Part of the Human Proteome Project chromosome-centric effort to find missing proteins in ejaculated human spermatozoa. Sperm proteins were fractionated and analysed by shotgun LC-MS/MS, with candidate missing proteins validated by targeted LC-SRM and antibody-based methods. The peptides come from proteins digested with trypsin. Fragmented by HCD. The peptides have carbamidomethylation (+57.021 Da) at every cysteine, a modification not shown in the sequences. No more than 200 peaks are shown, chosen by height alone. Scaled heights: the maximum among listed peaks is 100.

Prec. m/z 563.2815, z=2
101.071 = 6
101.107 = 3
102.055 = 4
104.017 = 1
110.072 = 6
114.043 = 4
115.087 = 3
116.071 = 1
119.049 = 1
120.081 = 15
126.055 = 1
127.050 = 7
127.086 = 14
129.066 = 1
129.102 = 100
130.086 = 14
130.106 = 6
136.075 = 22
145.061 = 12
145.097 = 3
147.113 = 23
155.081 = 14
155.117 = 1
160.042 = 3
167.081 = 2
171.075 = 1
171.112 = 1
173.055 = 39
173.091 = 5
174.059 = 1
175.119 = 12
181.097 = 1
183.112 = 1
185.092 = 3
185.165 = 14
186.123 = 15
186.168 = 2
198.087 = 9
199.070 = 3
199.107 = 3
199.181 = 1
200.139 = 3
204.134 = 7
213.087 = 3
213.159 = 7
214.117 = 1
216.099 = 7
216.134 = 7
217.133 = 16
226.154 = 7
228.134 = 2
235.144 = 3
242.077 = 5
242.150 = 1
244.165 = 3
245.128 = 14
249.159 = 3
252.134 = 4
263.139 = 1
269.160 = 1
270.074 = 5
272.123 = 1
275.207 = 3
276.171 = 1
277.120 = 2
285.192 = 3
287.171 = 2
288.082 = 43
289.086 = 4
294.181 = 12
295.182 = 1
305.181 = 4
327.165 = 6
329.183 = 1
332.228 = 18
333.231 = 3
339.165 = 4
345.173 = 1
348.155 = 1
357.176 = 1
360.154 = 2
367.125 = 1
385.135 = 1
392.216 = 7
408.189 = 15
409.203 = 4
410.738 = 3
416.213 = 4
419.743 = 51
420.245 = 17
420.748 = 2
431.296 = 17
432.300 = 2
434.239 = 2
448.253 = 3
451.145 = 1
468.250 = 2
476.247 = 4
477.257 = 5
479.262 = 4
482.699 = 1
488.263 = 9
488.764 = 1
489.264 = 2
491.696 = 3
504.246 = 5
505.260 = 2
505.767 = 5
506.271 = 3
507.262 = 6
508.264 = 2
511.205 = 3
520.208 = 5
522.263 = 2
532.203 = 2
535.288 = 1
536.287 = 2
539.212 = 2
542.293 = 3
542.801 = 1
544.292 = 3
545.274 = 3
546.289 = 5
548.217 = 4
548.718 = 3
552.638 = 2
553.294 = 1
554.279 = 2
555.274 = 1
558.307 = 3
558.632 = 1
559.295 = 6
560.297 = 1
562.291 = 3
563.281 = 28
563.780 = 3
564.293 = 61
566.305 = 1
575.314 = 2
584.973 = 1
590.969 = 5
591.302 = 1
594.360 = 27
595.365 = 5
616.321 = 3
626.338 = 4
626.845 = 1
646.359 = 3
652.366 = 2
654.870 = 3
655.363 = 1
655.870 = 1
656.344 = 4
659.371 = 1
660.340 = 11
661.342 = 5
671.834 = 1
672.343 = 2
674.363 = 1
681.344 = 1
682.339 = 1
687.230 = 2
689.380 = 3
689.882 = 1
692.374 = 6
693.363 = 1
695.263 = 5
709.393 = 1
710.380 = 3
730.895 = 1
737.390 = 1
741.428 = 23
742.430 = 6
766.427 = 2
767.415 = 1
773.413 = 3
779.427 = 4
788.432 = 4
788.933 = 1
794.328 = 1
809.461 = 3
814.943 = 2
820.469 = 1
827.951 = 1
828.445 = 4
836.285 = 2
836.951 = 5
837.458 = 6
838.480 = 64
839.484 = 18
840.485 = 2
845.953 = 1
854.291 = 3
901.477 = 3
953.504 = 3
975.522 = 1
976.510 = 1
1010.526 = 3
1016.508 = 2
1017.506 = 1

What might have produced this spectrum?
N(+0.98)GDPFYVGKK (very high)

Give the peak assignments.
101.107 (Imm-K), 120.081 (Imm-F), 129.102 (y1-H2O), 130.086 (y1-NH3), 130.106 (y1-H2O 13C), 136.075 (Imm-Y), 145.061 (a2), 147.113 (y1), 173.055 (b2), 174.059 (b2 13C), 185.092 (int DP-CO), 186.123 (int GK), 213.087 (int DP), 217.133 (int PF-CO), 235.144 (int YV-CO), 245.128 (int PF), 263.139 (int YV), 270.074 (b3-H2O), 275.207 (y2), 285.192 (int VGK), 288.082 (b3), 289.086 (b3 13C), 332.228 (y3), 333.231 (y3 13C), 360.154 (int DPF), 367.125 (b4-H2O), 385.135 (b4), 408.189 (int PFY), 419.743 (y7++), 420.245 (y7++ 13C), 420.748 (y7++ 13C2), 431.296 (y4), 432.300 (y4 13C), 448.253 (int YVGK), 468.250 (y8-H2O++), 477.257 (y8++), 505.767 (y9++), 506.271 (y9++ 13C), 507.262 (int PFYV), 508.264 (int PFYV 13C), 532.203 (b5), 554.279 (p-H2O++), 563.281 (p++), 563.780 (p++ 13C), 594.360 (y5), 595.365 (y5 13C), 692.374 (int PFYVGK), 695.263 (b6), 741.428 (y6), 742.430 (y6 13C), 794.328 (b7), 838.480 (y7), 839.484 (y7 13C), 840.485 (y7 13C2), 953.504 (y8), 1010.526 (y9)

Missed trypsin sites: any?
1 left uncut: after K9.

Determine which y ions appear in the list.
y1, y2, y3, y4, y5, y6, y7, y8 and y9.

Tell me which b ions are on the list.
b2, b3, b4, b5, b6 and b7.